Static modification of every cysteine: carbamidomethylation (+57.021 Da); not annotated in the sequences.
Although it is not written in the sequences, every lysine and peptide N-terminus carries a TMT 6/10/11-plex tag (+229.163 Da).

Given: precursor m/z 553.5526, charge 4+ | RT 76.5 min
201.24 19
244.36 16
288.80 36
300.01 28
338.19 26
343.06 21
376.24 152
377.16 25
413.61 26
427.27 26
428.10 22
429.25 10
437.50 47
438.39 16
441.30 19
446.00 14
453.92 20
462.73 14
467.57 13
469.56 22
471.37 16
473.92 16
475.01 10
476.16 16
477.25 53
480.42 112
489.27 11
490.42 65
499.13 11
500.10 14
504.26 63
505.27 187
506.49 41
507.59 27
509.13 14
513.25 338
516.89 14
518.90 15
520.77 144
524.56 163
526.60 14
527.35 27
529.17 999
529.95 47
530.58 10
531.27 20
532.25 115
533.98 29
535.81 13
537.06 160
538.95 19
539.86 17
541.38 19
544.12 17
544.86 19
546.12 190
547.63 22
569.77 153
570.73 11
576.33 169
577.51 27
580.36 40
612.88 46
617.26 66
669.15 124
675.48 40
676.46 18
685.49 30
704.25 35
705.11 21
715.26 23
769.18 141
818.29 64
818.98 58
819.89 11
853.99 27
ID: EEQS[+79.9663]PVKAEVAEK
Posterior probability: 0.99
Could also be: nothing close
Elemental formula: C85[13C]12H163N19[15N]3O33P; Calculated mass: 2210.1804 Da; Precursor error: +0.4 ppm; Explained intensity: 40%; Bond coverage: 5 of 12; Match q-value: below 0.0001; From protein: Microtubule-associated protein 1B (Map1b, P14873); Position in protein: 611-623; Neutral mass: 2210.181 Da
Assignments: 376.24 [y1]; 377.16 [y1 M+1]; 505.27 [y2]; 529.17 [precursor-98^4]; 576.33 [y3]; 577.51 [y3 M+1]; 669.15 [b7^2]; 675.48 [y4]; 676.46 [y4 M+1]; 769.18 [b9^2]

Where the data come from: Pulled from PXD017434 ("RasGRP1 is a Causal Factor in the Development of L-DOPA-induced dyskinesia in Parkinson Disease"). organism=Mus musculus. Recorded for this sample: material: striatum; treatment: L-DOPA; extract: phosphopeptide enrichment (Fe-NTA). The proteins underwent trypsin digestion. Mass spectrometer: Orbitrap Fusion. Fragmentation method: CID. Fragment masses are of low resolution, good to about 0.5 m/z.